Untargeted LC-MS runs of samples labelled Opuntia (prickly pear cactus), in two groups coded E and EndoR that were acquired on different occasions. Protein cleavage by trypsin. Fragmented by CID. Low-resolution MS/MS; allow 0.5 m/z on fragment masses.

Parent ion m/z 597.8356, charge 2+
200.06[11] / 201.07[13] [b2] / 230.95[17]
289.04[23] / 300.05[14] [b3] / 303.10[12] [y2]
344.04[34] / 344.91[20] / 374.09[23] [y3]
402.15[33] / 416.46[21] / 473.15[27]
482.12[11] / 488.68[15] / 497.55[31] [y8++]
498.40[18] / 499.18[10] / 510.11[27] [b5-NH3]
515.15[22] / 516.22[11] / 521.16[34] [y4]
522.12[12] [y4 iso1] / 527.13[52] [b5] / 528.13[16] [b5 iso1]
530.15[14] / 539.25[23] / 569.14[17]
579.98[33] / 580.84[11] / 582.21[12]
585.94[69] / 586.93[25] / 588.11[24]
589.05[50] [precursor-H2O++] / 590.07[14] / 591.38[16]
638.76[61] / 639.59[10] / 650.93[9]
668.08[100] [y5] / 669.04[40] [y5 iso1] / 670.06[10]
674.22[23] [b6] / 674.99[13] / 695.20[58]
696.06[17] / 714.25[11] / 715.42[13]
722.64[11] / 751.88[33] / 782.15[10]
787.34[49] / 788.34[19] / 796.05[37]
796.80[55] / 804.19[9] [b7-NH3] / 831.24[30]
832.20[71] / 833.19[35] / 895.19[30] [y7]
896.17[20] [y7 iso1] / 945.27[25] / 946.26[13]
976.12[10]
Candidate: SLVNIFFAQR (confident)
Molecular formula: C56H87N15O14; Precursor error: +0.8 ppm; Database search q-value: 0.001; Neutral mass: 1193.657 Da; Stretches of unproven order: S1-L2, N4-I5, Q9-R10